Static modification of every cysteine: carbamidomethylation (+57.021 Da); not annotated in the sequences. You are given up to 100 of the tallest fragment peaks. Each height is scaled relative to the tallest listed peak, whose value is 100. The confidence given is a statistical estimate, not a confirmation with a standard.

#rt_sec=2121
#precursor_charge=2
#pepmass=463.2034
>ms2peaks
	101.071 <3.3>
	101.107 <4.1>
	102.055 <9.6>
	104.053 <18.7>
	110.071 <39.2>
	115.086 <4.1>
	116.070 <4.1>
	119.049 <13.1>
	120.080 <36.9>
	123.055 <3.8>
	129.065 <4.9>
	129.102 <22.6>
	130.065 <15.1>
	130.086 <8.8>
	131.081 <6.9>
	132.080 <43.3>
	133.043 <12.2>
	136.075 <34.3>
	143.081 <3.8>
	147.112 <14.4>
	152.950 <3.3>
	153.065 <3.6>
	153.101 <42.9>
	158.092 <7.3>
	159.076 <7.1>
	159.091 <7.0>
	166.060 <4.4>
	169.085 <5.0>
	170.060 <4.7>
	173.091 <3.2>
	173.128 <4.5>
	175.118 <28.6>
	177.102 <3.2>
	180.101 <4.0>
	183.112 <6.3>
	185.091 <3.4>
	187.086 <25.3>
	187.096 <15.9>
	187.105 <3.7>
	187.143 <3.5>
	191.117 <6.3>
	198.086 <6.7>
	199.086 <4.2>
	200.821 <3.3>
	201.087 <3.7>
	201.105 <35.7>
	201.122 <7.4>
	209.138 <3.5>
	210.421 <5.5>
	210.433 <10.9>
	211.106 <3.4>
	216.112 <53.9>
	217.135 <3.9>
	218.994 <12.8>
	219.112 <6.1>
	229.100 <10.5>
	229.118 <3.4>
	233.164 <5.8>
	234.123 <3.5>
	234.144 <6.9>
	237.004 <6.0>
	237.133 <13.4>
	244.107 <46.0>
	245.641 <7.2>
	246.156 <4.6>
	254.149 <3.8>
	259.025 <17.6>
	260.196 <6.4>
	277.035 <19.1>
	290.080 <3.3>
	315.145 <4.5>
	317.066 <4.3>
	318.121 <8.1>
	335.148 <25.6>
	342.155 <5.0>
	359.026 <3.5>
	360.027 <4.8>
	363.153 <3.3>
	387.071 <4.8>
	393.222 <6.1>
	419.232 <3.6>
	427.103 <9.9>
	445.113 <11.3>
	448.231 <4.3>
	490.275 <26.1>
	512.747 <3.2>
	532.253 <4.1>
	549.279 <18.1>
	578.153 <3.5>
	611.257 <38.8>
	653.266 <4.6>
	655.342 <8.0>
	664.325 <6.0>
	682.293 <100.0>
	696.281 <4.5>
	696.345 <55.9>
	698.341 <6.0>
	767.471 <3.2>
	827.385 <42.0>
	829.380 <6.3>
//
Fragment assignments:
| m/z | ion |
|---|---|
| 175.118 | y1+ |
| 335.148 | y2+ |
| 611.257 | y4+ |
| 682.293 | y5+ |
| 244.107 | b2+ |
| 315.145 | b3+ |
| 158.092 | y1-NH3+ |
| 318.121 | y2-NH3+ |
| 216.112 | a2+ |
| 102.055 | imm E |
| 120.080 | imm F |
| 133.043 | imm C(cam) |
| 159.091 | imm W |
Candidate peptides:
  GWAFECR - 75%
Precursor neutral mass: 924.392 Da

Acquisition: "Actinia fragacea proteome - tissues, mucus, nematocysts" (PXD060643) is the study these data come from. Sample origin: Actinia fragacea. Enzymatic digestion was performed using trypsin. Tandem mass spectra were obtained on Q Exactive HF.